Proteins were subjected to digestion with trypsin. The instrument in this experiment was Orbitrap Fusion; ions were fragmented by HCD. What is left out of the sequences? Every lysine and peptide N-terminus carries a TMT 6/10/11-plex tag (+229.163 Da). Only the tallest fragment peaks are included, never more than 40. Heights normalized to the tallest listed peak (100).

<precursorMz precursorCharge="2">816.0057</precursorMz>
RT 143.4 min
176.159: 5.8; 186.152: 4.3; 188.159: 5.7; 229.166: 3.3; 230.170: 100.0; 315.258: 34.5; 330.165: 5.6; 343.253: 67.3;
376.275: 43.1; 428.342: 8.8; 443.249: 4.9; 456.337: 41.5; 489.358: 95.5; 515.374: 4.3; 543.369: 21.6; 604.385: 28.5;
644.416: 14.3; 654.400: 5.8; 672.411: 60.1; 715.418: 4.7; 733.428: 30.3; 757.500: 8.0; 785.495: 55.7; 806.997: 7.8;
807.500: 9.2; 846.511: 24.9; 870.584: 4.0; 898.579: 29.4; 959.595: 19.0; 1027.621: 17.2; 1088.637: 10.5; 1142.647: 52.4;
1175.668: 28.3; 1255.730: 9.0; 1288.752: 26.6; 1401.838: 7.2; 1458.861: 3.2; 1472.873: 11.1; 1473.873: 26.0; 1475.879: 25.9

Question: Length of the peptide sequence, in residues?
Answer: It contains 10 residues.

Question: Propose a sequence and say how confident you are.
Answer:
#1 LLSELIEDLK [confident, 99%]

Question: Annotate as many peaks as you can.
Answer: cleaved tag 230.170 | y2 489.358 | b1 343.253 | b4 672.411 | b5 785.495 | b8 1142.647 | y1 376.275 | b2 456.337 | a1 315.258 | y4 733.428 | b6 898.579 | y3 604.385 | y8 1175.668 | y9 1288.752 | y5 846.511 | b3 543.369 | y6 959.595 | b7 1027.621 | a4 644.416 | y7 1088.637 | prec-H2O++ isotope 807.500 | b9 1255.730 | a2 428.342 | a5 757.500 | prec-H2O++ 806.997 | b4-H2O 654.400 | internal-LSE 330.165 | internal-LSEL 443.249 | y4-H2O 715.418 | a3 515.374 | a6 870.584